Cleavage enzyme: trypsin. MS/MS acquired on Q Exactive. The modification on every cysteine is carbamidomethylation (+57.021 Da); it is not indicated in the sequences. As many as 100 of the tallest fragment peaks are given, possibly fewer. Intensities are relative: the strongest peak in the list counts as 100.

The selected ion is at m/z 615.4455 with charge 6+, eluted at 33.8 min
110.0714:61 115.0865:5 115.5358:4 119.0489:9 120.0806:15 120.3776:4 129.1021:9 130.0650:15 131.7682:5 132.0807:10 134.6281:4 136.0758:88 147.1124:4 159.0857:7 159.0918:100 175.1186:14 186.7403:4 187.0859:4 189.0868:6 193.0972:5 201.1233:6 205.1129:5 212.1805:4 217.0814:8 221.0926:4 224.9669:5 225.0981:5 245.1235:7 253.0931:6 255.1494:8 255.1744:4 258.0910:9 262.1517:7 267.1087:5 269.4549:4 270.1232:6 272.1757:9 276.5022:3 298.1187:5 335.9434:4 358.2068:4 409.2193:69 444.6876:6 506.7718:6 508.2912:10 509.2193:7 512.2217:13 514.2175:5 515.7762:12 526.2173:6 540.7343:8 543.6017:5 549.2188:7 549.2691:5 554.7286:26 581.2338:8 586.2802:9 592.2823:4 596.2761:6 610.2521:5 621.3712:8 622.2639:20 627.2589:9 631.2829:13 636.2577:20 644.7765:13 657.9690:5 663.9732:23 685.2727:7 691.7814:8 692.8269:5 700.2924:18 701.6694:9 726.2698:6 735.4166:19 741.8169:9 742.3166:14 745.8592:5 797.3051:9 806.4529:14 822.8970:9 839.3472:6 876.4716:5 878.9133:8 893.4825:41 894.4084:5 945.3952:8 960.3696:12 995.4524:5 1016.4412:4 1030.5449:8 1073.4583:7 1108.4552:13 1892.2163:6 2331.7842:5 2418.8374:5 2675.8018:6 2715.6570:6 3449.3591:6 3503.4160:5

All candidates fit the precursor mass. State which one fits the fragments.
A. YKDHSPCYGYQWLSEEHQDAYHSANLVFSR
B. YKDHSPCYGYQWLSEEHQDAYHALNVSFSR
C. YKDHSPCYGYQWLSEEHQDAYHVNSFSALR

A
Count of matched b and y ions: 22 for A, 18 for B and 15 for C.

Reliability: 99%
Fragment ions:
  159.09 imm(W)
  136.08 imm(Y)
  409.22 y3
  110.07 imm(H)
  893.48 y8
  554.73 b9^2
  663.97 y17^3
  636.26 b10^2
  735.42 y6
  700.29 b11^2
  120.08 imm(F)
  806.45 y7
  175.12 y1
  1108.46 b9
  631.28 b5
  515.78 y9^2
  508.29 y4
  627.26 b10-18^2
  822.90 y14^2
  701.67 y18^3
  258.09 internal-PC
  217.08 internal-SE
  621.37 y5
  1030.54 y9
  878.91 y15-17^2
  691.78 b11-17^2
  245.12 y2-17
  262.15 y2
  506.77 y9-18^2
  526.22 b8^2
  253.09 internal-DH
  189.09 internal-SE-28
  201.12 internal-LS
  444.69 b7^2
  995.45 y17^2
  225.10 internal-HS
  267.11 internal-EH
  205.11 y3^2
  745.86 y13-17^2
  193.10 internal-YG-28
  221.09 internal-YG